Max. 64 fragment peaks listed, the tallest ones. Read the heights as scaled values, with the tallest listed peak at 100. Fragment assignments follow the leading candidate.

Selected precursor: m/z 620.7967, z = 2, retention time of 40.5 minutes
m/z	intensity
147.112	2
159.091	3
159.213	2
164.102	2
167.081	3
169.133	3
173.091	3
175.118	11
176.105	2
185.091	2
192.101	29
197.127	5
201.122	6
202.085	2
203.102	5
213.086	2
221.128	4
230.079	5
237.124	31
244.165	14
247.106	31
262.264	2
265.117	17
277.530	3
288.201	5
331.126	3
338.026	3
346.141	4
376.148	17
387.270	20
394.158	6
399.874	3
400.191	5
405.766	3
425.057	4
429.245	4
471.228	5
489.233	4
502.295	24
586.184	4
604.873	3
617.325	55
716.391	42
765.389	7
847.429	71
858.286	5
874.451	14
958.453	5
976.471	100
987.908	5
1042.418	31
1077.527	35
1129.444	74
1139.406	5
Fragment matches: 976.47 is y8; 847.43 is y7; 617.33 is y5; 716.39 is y6; 1077.53 is y9; 247.11 is b2-18; 237.12 is a2; 502.30 is y4; 387.27 is y3; 265.12 is b2; 376.15 is b3-18; 175.12 is y1; 394.16 is b3; 958.45 is y8-18; 288.20 is y2; 346.14 is int MVD
Candidate sequences:
1. YTEMVDDVIR | firm
Molecular formula: C53H85N13O19S | Monoisotopic mass: 1239.5805 Da | Intensity explained: 63% | Bonds covered: 9 of 9 | Protein match: Vacuolar-sorting protein BRO1 (BRO1, F4HXZ1) | Position in protein: 381-390 | Protein's organism: Arabidopsis thaliana | Measured neutral mass: 1239.579 Da | Order not fixed by the main ion series: none

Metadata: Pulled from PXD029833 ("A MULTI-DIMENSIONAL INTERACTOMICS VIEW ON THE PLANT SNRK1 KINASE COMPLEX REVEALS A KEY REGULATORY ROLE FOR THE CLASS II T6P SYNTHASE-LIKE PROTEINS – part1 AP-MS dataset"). Species sampled: Arabidopsis thaliana. The sample was digested using trypsin.